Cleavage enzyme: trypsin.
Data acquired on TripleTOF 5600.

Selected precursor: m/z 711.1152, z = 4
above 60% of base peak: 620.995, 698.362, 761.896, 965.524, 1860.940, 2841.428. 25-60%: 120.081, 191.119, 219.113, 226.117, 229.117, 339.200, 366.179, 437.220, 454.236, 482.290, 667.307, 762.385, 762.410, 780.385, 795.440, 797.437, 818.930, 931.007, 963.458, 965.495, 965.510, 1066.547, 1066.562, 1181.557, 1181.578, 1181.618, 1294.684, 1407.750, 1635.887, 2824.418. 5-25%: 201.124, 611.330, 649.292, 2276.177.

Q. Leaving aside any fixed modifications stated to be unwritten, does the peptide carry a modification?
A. None to report.

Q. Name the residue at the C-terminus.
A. Arginine, R.

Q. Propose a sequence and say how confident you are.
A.
  AFFAETISNPQIDLLDTPAVSEVAHR - 99%

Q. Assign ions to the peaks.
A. {"y4": 482.290, "y5": 611.330, "y6": 698.362, "y7": 797.437, "y9": 965.510, "y10": 1066.562, "y11": 1181.578, "y12": 1294.684, "y13": 1407.750, "y14++": 761.896, "y15": 1635.887, "y17": 1860.940, "y17++": 931.007, "y17+++": 620.995, "y21": 2276.177, "b2": 219.113, "b3": 366.179, "b4": 437.220, "b6": 667.307, "b7": 780.385, "b6-H2O": 649.292, "b7-H2O": 762.385, "b9-H2O": 963.458, "a2": 191.119, "precursor": 2841.428, "IS internal": 201.124, "PQ internal": 226.117, "ID internal": 229.117, "PQI internal": 339.200, "PQID internal": 454.236, "F immonium": 120.081, "y14++ 13C": 762.410}

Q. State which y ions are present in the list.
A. y4, y5, y6, y7, y9, y10, y11, y12, y13, y14, y15, y17 and y21.

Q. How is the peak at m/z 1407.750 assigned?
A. m/z 1407.750, ion y13, the last 13 residues (LLDTPAVSEVAHR), charge 1+.

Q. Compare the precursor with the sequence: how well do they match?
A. Theory gives m/z 711.1159; the error is then -1.0 ppm.

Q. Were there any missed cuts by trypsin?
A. None were missed.